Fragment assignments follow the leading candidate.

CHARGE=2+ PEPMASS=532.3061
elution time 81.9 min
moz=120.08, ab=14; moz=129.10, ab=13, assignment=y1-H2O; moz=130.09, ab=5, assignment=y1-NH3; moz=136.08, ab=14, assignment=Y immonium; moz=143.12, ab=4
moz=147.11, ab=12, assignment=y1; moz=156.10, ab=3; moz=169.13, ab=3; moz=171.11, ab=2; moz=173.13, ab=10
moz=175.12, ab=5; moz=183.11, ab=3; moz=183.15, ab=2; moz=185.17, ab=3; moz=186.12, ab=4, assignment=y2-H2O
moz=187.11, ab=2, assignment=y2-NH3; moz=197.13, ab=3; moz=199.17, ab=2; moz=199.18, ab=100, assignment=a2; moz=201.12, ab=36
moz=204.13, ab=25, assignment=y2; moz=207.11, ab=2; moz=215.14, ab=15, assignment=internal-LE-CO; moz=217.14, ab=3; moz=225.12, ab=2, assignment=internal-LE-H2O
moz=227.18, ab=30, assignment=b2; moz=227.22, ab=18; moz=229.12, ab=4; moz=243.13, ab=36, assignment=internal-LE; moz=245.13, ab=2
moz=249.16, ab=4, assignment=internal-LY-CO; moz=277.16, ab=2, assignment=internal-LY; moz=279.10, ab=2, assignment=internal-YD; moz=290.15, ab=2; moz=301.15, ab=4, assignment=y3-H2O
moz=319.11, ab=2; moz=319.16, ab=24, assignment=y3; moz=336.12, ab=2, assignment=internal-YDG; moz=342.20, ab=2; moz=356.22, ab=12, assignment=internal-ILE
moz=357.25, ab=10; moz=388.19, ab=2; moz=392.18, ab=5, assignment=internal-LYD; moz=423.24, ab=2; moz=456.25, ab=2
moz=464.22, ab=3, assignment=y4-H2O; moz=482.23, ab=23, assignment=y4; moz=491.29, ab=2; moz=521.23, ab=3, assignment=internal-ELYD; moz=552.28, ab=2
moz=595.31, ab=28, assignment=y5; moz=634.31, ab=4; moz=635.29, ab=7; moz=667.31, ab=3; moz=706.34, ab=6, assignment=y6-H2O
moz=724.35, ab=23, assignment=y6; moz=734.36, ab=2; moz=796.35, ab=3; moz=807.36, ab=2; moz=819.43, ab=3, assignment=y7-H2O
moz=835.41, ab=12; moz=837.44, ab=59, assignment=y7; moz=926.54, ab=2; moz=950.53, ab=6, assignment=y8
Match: LILELYDGK, 99%
Mods: none
Calculated monoisotopic mass: 1062.5961 Da
Mass error: +1.4 ppm
Intensity explained: 72%
Backbone bonds with an ion: 8 of 8
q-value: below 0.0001
Precursor neutral mass: 1062.598 Da
Order not shown by the fragments: none

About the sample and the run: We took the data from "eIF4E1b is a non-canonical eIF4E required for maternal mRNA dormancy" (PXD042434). Species sampled: Danio rerio. Proteins were digested with trypsin. Frag. method: HCD.